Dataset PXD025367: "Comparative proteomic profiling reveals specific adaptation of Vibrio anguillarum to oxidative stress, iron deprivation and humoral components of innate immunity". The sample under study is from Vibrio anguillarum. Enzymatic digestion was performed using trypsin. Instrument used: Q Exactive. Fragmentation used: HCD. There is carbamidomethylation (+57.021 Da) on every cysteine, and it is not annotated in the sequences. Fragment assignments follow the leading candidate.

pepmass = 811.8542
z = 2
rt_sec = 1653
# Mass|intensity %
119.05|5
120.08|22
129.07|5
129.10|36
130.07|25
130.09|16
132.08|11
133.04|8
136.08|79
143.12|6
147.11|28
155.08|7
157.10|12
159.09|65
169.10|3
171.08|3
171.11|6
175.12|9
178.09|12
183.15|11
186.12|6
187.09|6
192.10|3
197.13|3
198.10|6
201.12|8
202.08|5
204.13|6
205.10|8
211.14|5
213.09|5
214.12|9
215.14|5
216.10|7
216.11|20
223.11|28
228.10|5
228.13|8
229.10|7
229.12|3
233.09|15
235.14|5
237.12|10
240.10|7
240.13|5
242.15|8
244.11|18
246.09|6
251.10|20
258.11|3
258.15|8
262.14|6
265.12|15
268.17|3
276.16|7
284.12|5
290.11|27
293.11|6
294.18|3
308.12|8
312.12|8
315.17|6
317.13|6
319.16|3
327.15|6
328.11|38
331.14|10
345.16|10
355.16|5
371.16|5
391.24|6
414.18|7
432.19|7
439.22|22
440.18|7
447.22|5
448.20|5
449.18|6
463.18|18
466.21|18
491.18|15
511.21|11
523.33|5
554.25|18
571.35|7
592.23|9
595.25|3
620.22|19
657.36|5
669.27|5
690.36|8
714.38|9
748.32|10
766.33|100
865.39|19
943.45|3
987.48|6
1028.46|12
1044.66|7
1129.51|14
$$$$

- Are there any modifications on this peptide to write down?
  None to report.

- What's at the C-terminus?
  Lysine, symbol K.

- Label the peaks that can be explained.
  y1 +K 147.11; y2 +E 276.16; y3 +Y 439.22; y4 +D 554.25; y5 +D 669.27; y6 +P 766.33; y7 +V 865.39; y8 +Y 1028.46; y9 +T 1129.51; b2 +YS 251.10; b3 +G 308.12; b5 +WT 595.25; y1-H2O 129.10; y1-NH3 130.09; y2-H2O 258.15; y6-H2O 748.32; b2-H2O 233.09; b3-H2O 290.11; a2 223.11; int(VP) 197.13; int(PD) 213.09; int(GW-CO) 216.11; int(TY-CO) 237.12; int(GW) 244.11; int(TY) 265.12; int(YE) 293.11; int(GWT-H2O) 327.15; int(PDD) 328.11; int(SGW) 331.14; int(GWT) 345.16; int(SGWT) 432.19; int(PDDY) 491.18; int(PDDYE) 620.22; imm Y 136.08; imm W 159.09

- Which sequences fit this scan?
  YSGWTYVPDDYEK (0.99)